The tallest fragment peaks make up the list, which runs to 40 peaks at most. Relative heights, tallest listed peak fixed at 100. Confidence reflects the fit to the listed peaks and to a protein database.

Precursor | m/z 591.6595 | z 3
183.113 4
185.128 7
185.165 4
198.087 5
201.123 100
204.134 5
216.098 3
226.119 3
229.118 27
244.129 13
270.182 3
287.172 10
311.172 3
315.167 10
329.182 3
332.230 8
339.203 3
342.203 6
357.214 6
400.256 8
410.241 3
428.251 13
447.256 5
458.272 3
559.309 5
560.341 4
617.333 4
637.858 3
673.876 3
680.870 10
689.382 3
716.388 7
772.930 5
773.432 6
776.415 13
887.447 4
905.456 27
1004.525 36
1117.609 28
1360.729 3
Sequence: DILASGVIVESELDKGK, probability 99%
Modified residues: none; Molecular formula: C77H133N19O28; Calculated mass: 1771.9567 Da; Error: -0.0 ppm; Bond coverage: 12 of 16; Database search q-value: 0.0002; From protein: Translation initiation factor IF-2 (infB, Q8KFT1); Organism: Chlorobaculum tepidum; Order not fixed by the main ion series: D1-I2, S5-V7, G16-K17
Assignments: {"201.123": "a2", "1004.525": "y9", "1117.609": "y10", "905.456": "y8", "229.118": "b2", "244.129": "internal DK", "776.415": "y7", "315.167": "internal ASGV", "680.870": "y13(2+)", "332.230": "y3", "185.128": "internal LA", "716.388": "y14(2+)", "342.203": "b3", "357.214": "internal LDK", "773.432": "y15(2+) isotope", "447.256": "y4", "204.134": "y2", "772.930": "y15(2+)", "198.087": "internal ASG-H2O", "559.309": "y10(2+)", "887.447": "y8-H2O", "560.341": "y5", "689.382": "y6", "1360.729": "y13", "216.098": "internal ASG", "329.182": "internal LASG", "270.182": "internal GVI"}

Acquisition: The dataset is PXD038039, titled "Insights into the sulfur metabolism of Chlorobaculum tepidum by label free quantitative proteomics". The specimen is from Chlorobaculum tepidum TLS. The sample: material: extracellular sulfur globules; time: 20 hours post incubation. The protease used was trypsin. Fragmentation: HCD.